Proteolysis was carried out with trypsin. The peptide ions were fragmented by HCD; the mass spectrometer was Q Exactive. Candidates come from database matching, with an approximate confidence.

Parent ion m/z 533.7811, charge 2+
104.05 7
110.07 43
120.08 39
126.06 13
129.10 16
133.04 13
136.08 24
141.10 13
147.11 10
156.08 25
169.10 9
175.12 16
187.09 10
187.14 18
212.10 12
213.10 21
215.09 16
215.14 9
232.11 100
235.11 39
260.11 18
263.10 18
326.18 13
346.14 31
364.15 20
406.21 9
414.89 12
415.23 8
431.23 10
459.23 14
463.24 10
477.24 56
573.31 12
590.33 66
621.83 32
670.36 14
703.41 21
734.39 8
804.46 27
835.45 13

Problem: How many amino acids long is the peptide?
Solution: Length: 10 residues.

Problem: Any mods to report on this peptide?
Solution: The answer is no.

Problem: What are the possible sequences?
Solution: DFTILGSGTR
Reliability: 99%

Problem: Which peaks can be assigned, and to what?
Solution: F immonium at 120.08 | y1 at 175.12 | int. TI-CO at 187.14 | int. TI at 215.14 | a2 at 235.11 | b2 at 263.10 | b3-H2O at 346.14 | b3 at 364.15 | b4 at 477.24 | y6-NH3 at 573.31 | b5 at 590.33 | y7 at 703.41 | y8 at 804.46

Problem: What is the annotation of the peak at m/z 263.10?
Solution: The signal at m/z 263.10 is annotated b2: the first 2 residues (DF), charge 1+.

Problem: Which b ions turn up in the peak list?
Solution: b2, b3, b4 and b5.

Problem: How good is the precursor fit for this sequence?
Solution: m/z (calc) = 533.7800; error = +2.0 ppm.

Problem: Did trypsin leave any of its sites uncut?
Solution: No site was missed.